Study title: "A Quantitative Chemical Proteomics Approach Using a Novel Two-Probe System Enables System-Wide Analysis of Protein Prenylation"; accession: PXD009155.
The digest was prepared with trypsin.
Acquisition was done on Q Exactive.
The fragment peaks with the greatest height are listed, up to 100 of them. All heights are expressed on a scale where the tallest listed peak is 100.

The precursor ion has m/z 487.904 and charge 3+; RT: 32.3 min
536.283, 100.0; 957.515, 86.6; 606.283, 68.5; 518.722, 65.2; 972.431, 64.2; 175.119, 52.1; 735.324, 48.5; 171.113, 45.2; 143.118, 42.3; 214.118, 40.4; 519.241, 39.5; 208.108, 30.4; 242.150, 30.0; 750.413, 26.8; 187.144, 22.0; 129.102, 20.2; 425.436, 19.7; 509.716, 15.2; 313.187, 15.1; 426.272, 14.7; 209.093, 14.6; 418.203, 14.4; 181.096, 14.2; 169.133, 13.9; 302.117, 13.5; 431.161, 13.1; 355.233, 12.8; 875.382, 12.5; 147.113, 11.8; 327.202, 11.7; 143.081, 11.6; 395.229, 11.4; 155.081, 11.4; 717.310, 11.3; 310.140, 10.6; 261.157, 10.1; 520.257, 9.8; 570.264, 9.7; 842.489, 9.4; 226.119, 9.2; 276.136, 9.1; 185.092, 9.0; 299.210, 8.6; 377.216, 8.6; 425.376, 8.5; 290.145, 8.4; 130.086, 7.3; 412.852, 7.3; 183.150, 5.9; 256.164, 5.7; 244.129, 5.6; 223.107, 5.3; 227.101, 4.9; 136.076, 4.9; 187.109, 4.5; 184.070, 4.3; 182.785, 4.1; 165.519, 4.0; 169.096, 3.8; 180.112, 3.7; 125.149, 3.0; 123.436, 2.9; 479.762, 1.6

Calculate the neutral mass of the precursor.
(m/z − 1.00728) × 3 = 1460.690 Da.

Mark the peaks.
143.118 a2
171.113 b2
175.119 y1
214.118 int. AAA
242.150 b3
256.164 int. AAL
290.145 y2
302.117 int. PGM(+15.99)
313.187 b4
327.202 int. AAAL
418.203 y3
426.272 b5
431.161 int. PGM(+15.99)E
509.716 y9-H2O 2+
518.722 y9 2+
606.283 y5
717.310 y6-H2O
735.324 y6
875.382 y8-CH4SO
972.431 y9-CH4SO

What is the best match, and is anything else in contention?
VAAALPGM(+15.99)ESTQDR - firm, 98%

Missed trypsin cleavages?
Count: 0.